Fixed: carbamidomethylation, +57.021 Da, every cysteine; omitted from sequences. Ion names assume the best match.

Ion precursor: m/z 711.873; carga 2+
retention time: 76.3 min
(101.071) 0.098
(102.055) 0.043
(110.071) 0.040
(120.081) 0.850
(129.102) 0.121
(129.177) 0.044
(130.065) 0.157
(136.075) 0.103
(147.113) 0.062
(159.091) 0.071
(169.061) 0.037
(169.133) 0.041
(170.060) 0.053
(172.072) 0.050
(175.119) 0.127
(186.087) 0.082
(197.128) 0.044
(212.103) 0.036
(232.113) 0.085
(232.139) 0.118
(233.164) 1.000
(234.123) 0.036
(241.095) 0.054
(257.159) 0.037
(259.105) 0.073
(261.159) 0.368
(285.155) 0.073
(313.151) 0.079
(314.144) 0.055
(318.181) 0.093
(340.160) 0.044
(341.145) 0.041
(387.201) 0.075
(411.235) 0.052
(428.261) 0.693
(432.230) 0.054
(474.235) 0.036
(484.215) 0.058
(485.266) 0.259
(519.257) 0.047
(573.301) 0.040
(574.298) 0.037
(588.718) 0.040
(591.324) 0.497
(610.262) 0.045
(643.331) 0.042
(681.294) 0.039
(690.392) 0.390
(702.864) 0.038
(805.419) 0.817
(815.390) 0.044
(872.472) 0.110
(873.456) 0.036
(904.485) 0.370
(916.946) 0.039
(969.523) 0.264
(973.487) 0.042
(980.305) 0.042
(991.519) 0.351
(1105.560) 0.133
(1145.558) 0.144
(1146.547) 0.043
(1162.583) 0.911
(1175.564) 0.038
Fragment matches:
- y_1+ +R, 175.119
- y_2+ +G, 232.139
- y_4+ +PV, 428.261
- y_5+ +Y, 591.324
- y_6+ +V, 690.392
- y_7+ +D, 805.419
- y_8+ +V, 904.485
- y_9+ +S, 991.519
- y_10+ +N, 1105.560
- y_11+ +G, 1162.583
- b_2+ +FL, 261.159
- b_3+ +G, 318.181
- b_5+ +NS, 519.257
- y_4-NH3+, 411.235
- y_5-NH3+, 574.298
- y_11-NH3+, 1145.558
- b_8-NH3+, 815.390
- a_2+, 233.164
- p-H2O++, 702.864
- internal PV-CO, 169.133
- internal GN, 172.072
- internal PV, 197.128
- internal GNS-H2O, 241.095
- internal GNS, 259.105
- internal LGN, 285.155
- immonium F, 120.081
- immonium Y, 136.075
Suggested sequence: FLGNSVDVYPVGR
Conf.: 99%
Modified residues: none | Molecular formula: C65H99N17O19 | Calculated mass: 1421.7303 Da | Bond coverage: 10 of 12 | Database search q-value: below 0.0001 | Measured neutral mass: 1421.731 Da | Residues whose order the peaks leave open: F1-L2, P10-V11

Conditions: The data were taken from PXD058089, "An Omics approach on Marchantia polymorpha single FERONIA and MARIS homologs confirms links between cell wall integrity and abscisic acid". Material from Marchantia polymorpha was analysed. Sample conditions: run type: fraction series; material: thallus with rhizoids; pooled conditions: Tak-1, Tak-2, Mpfer-1, Mpmri-1; extract: strong cation exchange fractionation; fraction: SCX fraction 8. Proteolysis was carried out with trypsin. Instrument: Q Exactive Plus, HCD.